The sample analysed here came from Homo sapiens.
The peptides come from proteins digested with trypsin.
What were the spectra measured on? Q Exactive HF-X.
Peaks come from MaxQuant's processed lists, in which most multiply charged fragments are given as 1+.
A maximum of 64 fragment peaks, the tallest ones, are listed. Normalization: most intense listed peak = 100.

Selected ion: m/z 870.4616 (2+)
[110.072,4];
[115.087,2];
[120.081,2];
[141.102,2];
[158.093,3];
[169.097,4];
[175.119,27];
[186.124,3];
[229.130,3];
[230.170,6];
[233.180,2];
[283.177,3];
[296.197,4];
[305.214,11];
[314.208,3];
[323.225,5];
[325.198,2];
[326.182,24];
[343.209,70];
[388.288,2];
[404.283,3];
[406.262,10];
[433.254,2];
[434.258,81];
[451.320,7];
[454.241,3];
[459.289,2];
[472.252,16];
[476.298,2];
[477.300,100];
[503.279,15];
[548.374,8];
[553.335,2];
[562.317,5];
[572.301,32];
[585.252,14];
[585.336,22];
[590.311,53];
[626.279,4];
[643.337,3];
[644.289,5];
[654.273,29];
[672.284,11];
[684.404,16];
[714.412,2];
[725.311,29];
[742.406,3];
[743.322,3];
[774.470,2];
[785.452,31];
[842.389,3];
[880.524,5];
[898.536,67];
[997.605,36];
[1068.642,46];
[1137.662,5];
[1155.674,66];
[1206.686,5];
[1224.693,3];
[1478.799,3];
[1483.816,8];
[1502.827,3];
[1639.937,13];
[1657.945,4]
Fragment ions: y1+ +R (175.12), y3+ +PA (343.21), y4+ +E (472.25), y5+ +L (585.34), y6+ +V (684.40), y7+ +T (785.45), y8+ +L (898.54), y9+ +V (997.61), y10+ +A (1068.64), y11+ +S (1155.67), b1+ +[TMTpro]-E (434.26), b2+ +C[Trioxidation] (585.25), b3+ +S (672.28), b4+ +A (743.32), b5+ +V (842.39), y1-NH3+ (158.09), y2-NH3+ (229.13), y3-H2O+ (325.20), y3-NH3+ (326.18), y4-H2O+ (454.24), y8-H2O+ (880.52), y11-H2O+ (1137.66), b3-H2O+ (654.27), b4-H2O+ (725.31), a1+ (406.26), a3+ (644.29), internal PA-CO (141.10), internal PA (169.10), internal VLT-H2O (296.20), internal VLT (314.21), whole tag (305.21)
Proposed peptide: [TMTpro]-EC[Trioxidation]SAVLTVLEPAR
How sure: 90%
Modified residues: a TMTpro tag on the N-terminus and trioxidation on C2
Theoretical neutral mass: 1738.9096 Da
Precursor mass error: -0.5 ppm
Intensity explained: 67%
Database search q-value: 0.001
Protein match: Titin (TTN, Q8WZ42)
Position in protein: 7561-7573
Stretches of unproven order: P11-A12